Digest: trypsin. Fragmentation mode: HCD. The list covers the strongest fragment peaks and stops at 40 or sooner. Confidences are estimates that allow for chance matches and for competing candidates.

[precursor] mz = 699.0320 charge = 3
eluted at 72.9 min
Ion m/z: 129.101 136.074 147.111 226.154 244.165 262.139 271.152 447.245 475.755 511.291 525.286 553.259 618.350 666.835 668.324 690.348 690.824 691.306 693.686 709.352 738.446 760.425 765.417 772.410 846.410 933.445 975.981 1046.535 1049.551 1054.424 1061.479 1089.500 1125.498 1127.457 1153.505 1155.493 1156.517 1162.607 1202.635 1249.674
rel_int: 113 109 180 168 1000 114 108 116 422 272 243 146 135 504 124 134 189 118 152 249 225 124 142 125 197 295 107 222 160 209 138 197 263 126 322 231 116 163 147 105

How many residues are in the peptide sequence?
Number of residues: 18.

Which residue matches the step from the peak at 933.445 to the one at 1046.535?
The difference is 113.090, which corresponds to leucine or isoleucine (L/I), residue mass 113.084.

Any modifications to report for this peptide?
No.

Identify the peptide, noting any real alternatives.
NRPHLFQGVISHGVYQDK, 99%

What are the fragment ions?
y1: 147.11
y2: 262.14
y4: 553.26
y6: 709.35
y7: 846.41
y8: 933.45
y9: 1046.54
y11: 1202.64
b2: 271.15
b5: 618.35
b6: 765.42
b7++: 447.25
b8++: 475.76
b9: 1049.55
b9++: 525.29
b11: 1249.67
immonium Y: 136.07

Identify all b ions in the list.
b2, b5, b6, b7, b8, b9 and b11.